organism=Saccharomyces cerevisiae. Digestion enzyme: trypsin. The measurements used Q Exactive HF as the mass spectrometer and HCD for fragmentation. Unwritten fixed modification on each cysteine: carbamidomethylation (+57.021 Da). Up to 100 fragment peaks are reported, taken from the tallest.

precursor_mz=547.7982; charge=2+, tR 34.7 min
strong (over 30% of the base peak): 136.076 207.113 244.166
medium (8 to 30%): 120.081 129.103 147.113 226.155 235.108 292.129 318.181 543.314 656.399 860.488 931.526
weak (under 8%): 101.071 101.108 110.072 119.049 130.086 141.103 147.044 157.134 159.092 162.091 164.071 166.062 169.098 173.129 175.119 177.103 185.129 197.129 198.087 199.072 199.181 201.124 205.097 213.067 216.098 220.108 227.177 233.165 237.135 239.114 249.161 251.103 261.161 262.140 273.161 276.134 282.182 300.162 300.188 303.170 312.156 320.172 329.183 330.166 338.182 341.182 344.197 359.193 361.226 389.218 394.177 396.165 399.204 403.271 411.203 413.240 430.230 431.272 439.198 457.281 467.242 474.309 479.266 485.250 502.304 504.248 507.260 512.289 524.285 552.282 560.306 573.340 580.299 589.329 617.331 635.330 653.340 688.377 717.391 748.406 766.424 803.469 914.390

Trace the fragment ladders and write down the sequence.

The neutral mass is 1093.582 Da for the 2+ precursor at m/z 547.7982.

y series from the C-terminal end, starting value H2O + H+ (19.018):
y1 147.113: +128.095 = K
y2 244.166: +97.053 = P
y3 359.193: +115.027 = D
y4 430.230: +71.037 = A
y5 543.314: +113.084 = L/I
y6 656.399: +113.085 = L/I
y7 803.469: +147.070 = F
y8 860.488: +57.019 = G
y9 931.526: +71.038 = A
From the last y ion up to MH+: 163.06 = Y

b ladder, read from the N-terminal end, beginning with a proton (1.007):
b2 235.108: +234.101 = a gap (could be A + Y, or F + S, or H + P, in either order)
b3 292.129: +57.021 = G
b4 439.198: +147.069 = F
b5 552.282: +113.084 = L/I

The matched sequence, YAGFLLADPK, has a theoretical mass of 1093.581 Da. The steps do not tell L from I, so the letters chosen there are not shown by the ladders.

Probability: 99%
Matched peaks:
immonium K 101.108
immonium F 120.081
y1-H2O+ 129.103
y1-NH3+ 130.086
immonium Y 136.076
y1+ 147.113
internal-LA-CO 157.134
internal-GF-CO 177.103
internal-LA 185.129
internal-LL-CO 199.181
internal-GF 205.097
a2+ 207.113
y2-H2O+ 226.155
internal-LL 227.177
internal-FL-CO 233.165
b2+ 235.108
y2+ 244.166
internal-FL 261.161
internal-AGF 276.134
b3+ 292.129
internal-GFL 318.181
y3-H2O+ 341.182
y3+ 359.193
internal-AGFL 389.218
a4+ 411.203
internal-LLAD 413.240
y4+ 430.230
b4+ 439.198
a5+ 524.285
y5+ 543.314
b5+ 552.282
y6+ 656.399
y7+ 803.469
y8+ 860.488
y9+ 931.526